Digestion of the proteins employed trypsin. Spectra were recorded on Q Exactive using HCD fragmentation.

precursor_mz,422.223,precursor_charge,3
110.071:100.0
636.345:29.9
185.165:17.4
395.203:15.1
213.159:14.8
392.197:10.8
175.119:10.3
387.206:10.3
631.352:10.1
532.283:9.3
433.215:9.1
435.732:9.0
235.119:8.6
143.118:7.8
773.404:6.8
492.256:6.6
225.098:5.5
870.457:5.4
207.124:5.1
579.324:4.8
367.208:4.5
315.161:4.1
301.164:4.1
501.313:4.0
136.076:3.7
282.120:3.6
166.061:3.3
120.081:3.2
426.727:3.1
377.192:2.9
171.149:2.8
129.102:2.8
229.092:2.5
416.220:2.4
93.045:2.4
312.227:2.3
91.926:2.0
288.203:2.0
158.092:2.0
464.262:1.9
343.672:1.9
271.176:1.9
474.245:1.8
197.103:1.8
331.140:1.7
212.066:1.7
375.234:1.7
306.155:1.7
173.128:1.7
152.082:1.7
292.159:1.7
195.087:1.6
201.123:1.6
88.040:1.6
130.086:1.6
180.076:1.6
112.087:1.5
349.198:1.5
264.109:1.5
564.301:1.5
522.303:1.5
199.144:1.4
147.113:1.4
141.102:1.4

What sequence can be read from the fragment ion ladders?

The precursor ion (m/z 422.223, charge 3+) has a neutral mass of 1263.647 Da.

We read the y series from the C-terminus, starting from water plus a proton (19.018):
y1 175.119: +156.101 = R
y2 288.203: +113.084 = L/I
y3 375.234: +87.031 = S
y4 522.303: +147.069 = F
y5 579.324: +57.021 = G
y6 636.345: +57.021 = G
y7 773.404: +137.059 = H
y8 870.457: +97.053 = P
From the last y ion to the whole peptide (MH+): 394.20 = unidentified residues

b fragments, read from the N-terminus, starting with one proton (1.007):
b2 225.098: +224.091 = possibly H + S (order not shown)
b3 282.120: +57.022 = G
b4 395.203: +113.083 = L/I
b5 492.256: +97.053 = P

Putting the steps together: [224.091]GLPHGGFSLR. This is not a full sequence. Each L may be isoleucine.

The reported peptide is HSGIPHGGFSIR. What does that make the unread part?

HS accounts for the 224.091 gap (calc. 224.091).
Its calculated mass is 1263.647 Da, and the precursor gives 1263.647.

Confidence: 99%
Peak identities: y1 = 175.119 | y2 = 288.203 | y3 = 375.234 | y4 = 522.303 | y5 = 579.324 | y6 = 636.345 | y7 = 773.404 | y7++ = 387.206 | y8 = 870.457 | y8++ = 435.732 | y11++ = 564.301 | b2 = 225.098 | b3 = 282.120 | b4 = 395.203 | b5 = 492.256 | b6++ = 315.161 | b7++ = 343.672 | y1-NH3 = 158.092 | y2-NH3 = 271.176 | y8-H2O++ = 426.727 | b3-H2O = 264.109 | b4-H2O = 377.192 | b5-H2O = 474.245 | b6-H2O++ = 306.155 | a2 = 197.103 | a4 = 367.208 | a5 = 464.262 | precursor-H2O+++ = 416.220 | int(SI-CO) = 173.128 | int(HG) = 195.087 | int(SI) = 201.123 | int(PH-CO) = 207.124 | int(PH) = 235.119 | immonium H = 110.071 | immonium R-NH3 = 112.087 | immonium F = 120.081